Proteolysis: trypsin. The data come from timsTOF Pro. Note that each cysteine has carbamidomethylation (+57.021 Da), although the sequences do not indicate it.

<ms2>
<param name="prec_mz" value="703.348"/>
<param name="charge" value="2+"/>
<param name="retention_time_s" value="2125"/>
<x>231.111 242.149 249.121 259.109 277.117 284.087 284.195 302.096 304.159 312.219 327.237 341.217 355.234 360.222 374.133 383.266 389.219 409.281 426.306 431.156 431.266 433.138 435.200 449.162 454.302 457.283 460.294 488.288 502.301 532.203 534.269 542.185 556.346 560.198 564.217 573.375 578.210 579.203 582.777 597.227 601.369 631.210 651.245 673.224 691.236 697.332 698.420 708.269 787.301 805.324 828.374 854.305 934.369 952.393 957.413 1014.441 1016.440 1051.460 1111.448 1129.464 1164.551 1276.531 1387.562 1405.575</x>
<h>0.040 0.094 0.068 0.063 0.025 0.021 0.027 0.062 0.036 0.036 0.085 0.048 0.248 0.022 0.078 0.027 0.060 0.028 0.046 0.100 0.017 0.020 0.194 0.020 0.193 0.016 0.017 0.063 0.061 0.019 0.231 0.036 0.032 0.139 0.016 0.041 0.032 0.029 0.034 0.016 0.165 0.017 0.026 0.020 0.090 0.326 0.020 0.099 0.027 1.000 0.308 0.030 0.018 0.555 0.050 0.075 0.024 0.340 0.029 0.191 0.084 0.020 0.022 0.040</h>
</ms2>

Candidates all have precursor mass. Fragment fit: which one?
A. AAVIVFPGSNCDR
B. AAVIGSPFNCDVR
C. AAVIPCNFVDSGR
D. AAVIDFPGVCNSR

A = AAVIVFPGSNCDR.

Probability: 99%
Annotation: [(564.217, "y4"), (651.245, "y5"), (708.269, "y6"), (805.324, "y7"), (952.393, "y8"), (1051.460, "y9"), (1164.551, "y10"), (582.777, "y10^2"), (242.149, "b3"), (355.234, "b4"), (454.302, "b5"), (601.369, "b6"), (698.420, "b7"), (327.237, "a4"), (426.306, "a5"), (573.375, "a6"), (284.195, "internal AVI"), (383.266, "internal AVIV"), (457.283, "internal IVFP"), (631.210, "internal PGSNCD")]
Probable co-eluting peptide: EFDGEMYVMER, charge 2, m/z 703.29; its peaks: b2 277.117, y2 304.159, y3 435.200, y4 534.269, b5 578.210, y5 697.332, y6 828.374, y7 957.413, y8 1014.441, y9 1129.464, y10 1276.531